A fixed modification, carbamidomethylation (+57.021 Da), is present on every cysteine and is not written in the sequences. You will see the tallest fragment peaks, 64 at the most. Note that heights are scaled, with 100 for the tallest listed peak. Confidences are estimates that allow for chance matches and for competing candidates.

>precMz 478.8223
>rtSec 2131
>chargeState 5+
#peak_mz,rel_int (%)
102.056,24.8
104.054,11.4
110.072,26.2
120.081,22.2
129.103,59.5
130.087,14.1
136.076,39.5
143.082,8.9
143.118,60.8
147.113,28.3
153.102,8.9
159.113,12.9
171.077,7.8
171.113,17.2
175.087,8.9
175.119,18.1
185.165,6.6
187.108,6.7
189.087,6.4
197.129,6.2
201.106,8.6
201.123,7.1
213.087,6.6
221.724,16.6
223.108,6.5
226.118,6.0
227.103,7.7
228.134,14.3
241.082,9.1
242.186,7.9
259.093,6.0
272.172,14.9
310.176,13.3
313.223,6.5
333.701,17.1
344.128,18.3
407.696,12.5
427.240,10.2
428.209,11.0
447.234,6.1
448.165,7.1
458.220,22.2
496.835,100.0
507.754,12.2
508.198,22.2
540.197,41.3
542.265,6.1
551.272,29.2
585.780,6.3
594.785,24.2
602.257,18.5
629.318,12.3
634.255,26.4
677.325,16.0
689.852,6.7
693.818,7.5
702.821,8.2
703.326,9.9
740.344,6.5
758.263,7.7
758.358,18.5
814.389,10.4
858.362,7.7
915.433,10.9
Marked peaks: y1-H2O at 129.10, immonium Y at 136.08, y9(2+) at 551.27, y1 at 147.11, immonium H at 110.07, immonium E at 102.06, y10(2+) at 594.79, y7(2+) at 458.22, b6 at 758.36, PMD internal at 344.13, y5 at 677.33, y1-NH3 at 130.09, y2 at 310.18, y6(2+) at 407.70, b5 at 629.32, y8(2+) at 507.75, immonium M at 104.05, b7(2+) at 428.21, y7 at 915.43, y6 at 814.39, y12(2+) M+1 at 703.33, y12(2+) at 702.82, b2 at 242.19, y12-H2O(2+) at 693.82, b6-H2O at 740.34, y10-H2O(2+) at 585.78, y9-H2O(2+) at 542.27, y3 at 447.23
Shortlist: {"LKEEEEPMDTSSVTHTEHYK": 0.99}
Precursor error: +0.3 ppm
Explained intensity: 46%
From protein: Heterogeneous nuclear ribonucleoprotein R (HNRNPR, O43390)
Organism: Homo sapiens
Measured neutral mass: 2389.075 Da

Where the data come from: Sample: Homo sapiens. Fragmented using HCD.